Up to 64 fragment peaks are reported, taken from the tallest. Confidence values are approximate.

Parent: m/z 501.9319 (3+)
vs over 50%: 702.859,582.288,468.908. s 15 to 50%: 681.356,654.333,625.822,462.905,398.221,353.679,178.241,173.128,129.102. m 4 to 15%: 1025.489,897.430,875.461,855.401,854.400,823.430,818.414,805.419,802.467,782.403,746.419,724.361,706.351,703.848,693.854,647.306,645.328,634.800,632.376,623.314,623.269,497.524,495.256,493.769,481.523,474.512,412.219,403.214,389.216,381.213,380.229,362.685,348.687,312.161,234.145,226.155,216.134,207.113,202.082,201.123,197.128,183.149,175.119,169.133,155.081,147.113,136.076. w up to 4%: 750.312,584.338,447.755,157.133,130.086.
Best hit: VPGPKQDTVSNFSK
ID confidence: firm
Calculated monoisotopic mass: 1502.7729 Da
Bonds covered: 12 of 13
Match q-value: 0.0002
Protein's organism: Homo sapiens
Annotation: 147.113 [y1]; 234.145 [y2]; 381.213 [y3]; 495.256 [y4]; 582.288 [y5]; 681.356 [y6]; 782.403 [y7]; 897.430 [y8]; 1025.489 [y9]; 625.822 [y11^2]; 654.333 [y12^2]; 702.859 [y13^2]; 468.908 [y13^3]; 197.128 [b2]; 823.430 [b8]; 412.219 [b8^2]; 129.102 [y1-H2O]; 130.086 [y1-NH3]; 216.134 [y2-H2O]; 645.328 [y12-H2O^2]; 693.854 [y13-H2O^2]; 805.419 [b8-H2O]; 403.214 [b8-H2O^2]; 169.133 [a2]; 226.155 [a3]; 155.081 [int(PG)]; 173.128 [int(TV-CO)]; 201.123 [int(TV)]; 202.082 [int(SN)]; 380.229 [int(PGPK)]; 623.314 [int(PGPKQD)]

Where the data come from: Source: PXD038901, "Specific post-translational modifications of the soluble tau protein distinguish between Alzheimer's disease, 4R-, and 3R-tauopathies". Derived from Homo sapiens. Sample details: material: post mortem brain cortex. The digest was prepared with trypsin. Mass spectrometer Orbitrap Fusion Lumos, fragmentation HCD.